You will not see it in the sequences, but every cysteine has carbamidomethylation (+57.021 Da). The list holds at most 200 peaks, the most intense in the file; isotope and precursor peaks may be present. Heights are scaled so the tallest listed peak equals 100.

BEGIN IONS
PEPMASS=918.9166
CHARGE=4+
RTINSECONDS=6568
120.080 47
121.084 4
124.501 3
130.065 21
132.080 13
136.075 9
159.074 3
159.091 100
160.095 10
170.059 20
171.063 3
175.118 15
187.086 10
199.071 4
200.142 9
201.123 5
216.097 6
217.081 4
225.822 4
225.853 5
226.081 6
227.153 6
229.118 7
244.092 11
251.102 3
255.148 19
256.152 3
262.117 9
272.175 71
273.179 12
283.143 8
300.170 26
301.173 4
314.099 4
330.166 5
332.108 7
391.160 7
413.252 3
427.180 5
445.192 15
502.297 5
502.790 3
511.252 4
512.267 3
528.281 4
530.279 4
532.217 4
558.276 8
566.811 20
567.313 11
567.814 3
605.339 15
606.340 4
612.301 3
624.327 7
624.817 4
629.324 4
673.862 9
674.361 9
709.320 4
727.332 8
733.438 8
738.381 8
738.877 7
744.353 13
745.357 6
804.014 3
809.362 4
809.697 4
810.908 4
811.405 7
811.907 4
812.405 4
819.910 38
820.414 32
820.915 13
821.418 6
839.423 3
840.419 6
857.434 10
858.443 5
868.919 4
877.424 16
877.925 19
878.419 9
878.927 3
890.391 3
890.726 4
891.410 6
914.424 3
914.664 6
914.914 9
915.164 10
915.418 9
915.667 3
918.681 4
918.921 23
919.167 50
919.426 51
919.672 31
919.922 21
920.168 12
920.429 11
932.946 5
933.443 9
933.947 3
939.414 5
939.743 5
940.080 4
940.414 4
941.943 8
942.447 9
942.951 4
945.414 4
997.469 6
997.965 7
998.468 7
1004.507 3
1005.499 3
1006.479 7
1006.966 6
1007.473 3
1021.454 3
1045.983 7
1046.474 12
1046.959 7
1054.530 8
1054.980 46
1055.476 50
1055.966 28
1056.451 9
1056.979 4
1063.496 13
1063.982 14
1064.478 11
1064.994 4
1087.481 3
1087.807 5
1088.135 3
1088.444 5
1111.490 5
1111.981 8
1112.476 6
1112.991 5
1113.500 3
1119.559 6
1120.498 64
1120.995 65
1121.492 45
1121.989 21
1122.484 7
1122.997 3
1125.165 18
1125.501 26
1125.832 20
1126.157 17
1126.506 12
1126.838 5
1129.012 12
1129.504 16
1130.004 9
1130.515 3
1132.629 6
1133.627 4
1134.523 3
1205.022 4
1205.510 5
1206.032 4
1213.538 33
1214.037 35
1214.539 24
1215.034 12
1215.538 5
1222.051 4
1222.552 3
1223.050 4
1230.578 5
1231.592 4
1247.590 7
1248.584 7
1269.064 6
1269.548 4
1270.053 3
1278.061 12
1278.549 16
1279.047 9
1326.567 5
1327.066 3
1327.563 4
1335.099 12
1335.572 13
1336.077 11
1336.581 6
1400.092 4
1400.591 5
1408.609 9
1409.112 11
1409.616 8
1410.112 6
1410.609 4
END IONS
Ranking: unknown
Observed mass: 3671.637 Da

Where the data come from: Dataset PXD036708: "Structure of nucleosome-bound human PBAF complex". The sample was prepared from Homo sapiens. Recorded for this sample: strain: Expi293F; material: purified recombinant PBAF complex bound to acetylated nucleosome; treatment: DSS cross-linking with ADP-BeF3. Protein cleavage by trypsin. Measured on Q Exactive (HCD).